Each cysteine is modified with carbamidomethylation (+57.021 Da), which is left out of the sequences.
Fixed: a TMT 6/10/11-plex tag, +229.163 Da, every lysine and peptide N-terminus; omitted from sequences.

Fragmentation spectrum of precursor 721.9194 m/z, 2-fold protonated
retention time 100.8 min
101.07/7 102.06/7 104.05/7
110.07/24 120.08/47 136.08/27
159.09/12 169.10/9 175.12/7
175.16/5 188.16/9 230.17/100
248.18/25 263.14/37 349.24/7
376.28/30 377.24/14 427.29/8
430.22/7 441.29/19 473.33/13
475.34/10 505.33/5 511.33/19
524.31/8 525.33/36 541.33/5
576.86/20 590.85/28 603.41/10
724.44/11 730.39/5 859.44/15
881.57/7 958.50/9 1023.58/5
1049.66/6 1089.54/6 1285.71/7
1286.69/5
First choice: FFKPAMPF [95%]
Precursor mass error: +3.1 ppm
Bonds covered: 5 of 7
From protein: Complement C3 (C3, Q2UVX4)
Location: 362-369
Precursor neutral mass: 1441.824 Da
Specificity: one end was not made by the enzyme
Explained peaks: 230.17 (cleaved tag); 120.08 (imm. F); 263.14 (y2); 525.33 (b5++); 590.85 (b6++); 377.24 (b1); 524.31 (b2); 104.05 (imm. M); 349.24 (a1); 881.57 (b3); 1049.66 (b5)

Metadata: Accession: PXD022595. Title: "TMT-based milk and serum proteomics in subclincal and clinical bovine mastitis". Species: Bos taurus. Recorded for this sample: material: serum. Protease for the digest: trypsin. Mass spectrometer used: Q Exactive.